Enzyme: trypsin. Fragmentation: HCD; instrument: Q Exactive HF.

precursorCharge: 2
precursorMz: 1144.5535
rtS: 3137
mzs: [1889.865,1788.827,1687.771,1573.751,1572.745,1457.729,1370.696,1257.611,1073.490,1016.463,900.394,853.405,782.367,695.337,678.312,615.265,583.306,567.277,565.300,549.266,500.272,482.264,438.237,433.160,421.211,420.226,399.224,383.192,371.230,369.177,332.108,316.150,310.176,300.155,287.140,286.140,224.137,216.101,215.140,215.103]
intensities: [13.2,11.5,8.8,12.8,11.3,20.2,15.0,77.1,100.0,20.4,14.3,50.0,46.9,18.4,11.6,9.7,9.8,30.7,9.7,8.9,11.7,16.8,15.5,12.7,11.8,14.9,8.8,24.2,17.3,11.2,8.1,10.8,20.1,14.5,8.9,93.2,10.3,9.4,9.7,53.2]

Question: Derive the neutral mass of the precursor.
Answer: 2287.092 Da, obtained as 2 × (m/z − 1.00728).

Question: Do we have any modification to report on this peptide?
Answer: None.

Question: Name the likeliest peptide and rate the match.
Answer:
* VDALTTDDSILAGYASQEQYK	very high, 99%

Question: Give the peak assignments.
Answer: y(9) = 1073.490, b(3) = 286.140, y(11) = 1257.611, b(2) = 215.103, y(7) = 853.405, y(6) = 782.367, y(4) = 567.277, y(8) = 1016.463, y(13) = 1457.729, y(2) = 310.176, y(5) = 695.337, a(4) = 371.230, b(5)-H2O = 482.264, y(3) = 438.237, y(12) = 1370.696, y(3)-H2O = 420.226, internal-DAL = 300.155, b(9)-H2O = 900.394, y(17) = 1889.865, y(14) M+1 = 1573.751, internal-TTDD = 433.160, y(3)-NH3 = 421.211, b(5) = 500.272, y(5)-NH3 = 678.312, y(16) = 1788.827, y(14) = 1572.745, internal-DSI = 316.150, b(6)-H2O = 583.306, internal-LT = 215.140, y(4)-H2O = 549.266, b(4) = 399.224, y(15) = 1687.771, internal-TDD = 332.108

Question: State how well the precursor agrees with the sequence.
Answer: With a calculated m/z of 1144.5501, the error comes to +3.0 ppm.

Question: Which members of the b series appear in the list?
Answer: b2, b3, b4 and b5.